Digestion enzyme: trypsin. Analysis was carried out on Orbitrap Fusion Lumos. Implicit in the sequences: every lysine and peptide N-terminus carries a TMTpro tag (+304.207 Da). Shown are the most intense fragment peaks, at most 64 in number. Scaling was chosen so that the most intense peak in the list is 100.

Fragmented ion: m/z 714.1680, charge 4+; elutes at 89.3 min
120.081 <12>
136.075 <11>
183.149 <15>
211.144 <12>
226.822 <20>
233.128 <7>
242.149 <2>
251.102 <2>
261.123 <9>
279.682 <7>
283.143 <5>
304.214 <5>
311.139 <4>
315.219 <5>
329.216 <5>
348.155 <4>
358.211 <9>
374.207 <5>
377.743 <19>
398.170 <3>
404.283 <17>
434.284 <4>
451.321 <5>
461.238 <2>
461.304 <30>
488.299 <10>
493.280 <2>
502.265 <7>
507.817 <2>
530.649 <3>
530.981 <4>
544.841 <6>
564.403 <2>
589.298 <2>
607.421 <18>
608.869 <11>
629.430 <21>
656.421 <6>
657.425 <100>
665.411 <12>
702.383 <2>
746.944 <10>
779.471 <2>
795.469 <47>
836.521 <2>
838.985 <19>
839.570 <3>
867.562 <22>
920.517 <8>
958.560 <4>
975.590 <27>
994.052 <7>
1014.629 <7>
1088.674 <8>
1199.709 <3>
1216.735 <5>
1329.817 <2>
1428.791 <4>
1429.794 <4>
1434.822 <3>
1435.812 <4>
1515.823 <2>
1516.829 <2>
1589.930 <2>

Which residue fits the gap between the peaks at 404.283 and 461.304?
The residue matching the gap of 57.021 is glycine (G), residue mass 57.021.

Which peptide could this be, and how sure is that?
VGPVPIFYSPYLQLPVGDKR - 0.99

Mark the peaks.
- 120.081: immonium F
- 136.075: immonium Y
- 183.149: PI-CO internal
- 211.144: PI internal
- 233.128: PY-CO internal
- 242.149: LQ internal
- 251.102: YS internal
- 261.123: PY internal
- 283.143: FY-CO internal
- 304.214: y_2++
- 311.139: FY internal
- 348.155: YSP internal
- 358.211: PIF internal
- 374.207: PYL internal
- 398.170: FYS internal
- 404.283: b_1
- 461.238: SPYL internal
- 461.304: b_2
- 488.299: y_6++
- 502.265: PYLQ internal
- 530.649: y_11+++
- 530.981: y_11+++ M+1
- 544.841: y_7++
- 607.421: y_2
- 608.869: y_8++
- 629.430: a_4
- 657.425: b_4
- 665.411: y_9++
- 746.944: y_10++
- 779.471: y_4
- 795.469: y_11++
- 838.985: y_12++
- 839.570: a_6
- 867.562: b_6
- 920.517: y_13++
- 958.560: y_6-NH3
- 975.590: y_6
- 994.052: y_14++
- 1014.629: b_7
- 1088.674: y_7
- 1199.709: y_8-NH3
- 1216.735: y_8
- 1329.817: y_9
- 1589.930: y_11

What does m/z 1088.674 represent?
m/z 1088.674, ion y_7, the last 7 residues (LPVGDKR), charge 1+.

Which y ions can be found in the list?
y2, y4, y6, y7, y8, y9, y10, y11, y12, y13 and y14.